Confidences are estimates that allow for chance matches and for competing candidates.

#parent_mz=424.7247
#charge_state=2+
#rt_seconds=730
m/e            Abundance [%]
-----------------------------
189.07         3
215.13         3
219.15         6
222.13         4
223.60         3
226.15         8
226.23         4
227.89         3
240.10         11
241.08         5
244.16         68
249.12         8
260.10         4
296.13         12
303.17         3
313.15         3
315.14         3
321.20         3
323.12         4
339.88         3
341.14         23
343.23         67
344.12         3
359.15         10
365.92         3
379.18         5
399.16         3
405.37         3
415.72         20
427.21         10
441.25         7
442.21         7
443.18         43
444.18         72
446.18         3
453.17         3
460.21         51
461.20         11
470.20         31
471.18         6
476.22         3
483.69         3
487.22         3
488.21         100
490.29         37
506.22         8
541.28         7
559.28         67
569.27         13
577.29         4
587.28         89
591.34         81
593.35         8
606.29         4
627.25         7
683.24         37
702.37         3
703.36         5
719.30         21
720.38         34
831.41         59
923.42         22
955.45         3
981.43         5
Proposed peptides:
1) QETFVPK (prob. 0.99)
Molecular formula: C39H61N9O12
Theoretical neutral mass: 847.4440 Da
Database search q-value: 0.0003
Measured neutral mass: 847.435 Da
Residues whose order the peaks leave open: P6-K7
Identified fragments: y2 244.16; y3 343.23; y4 490.29; y5 591.34; y6 720.38; b3 359.15; b4 506.22; y2-H2O 226.15; y6-H2O 702.37; y6-NH3 703.36; b2-H2O 240.10; b2-NH3 241.08; b3-H2O 341.14; b4-H2O 488.21; b5-H2O 587.28; p-H2O 2+ 415.72

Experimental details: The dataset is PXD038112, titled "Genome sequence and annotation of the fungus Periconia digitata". The analysed material came from Periconia digitata. The sample: strain: Y3 (CNCM I-4278); material: mycelium. The protease used was trypsin. Note that the instrument was timsTOF Pro.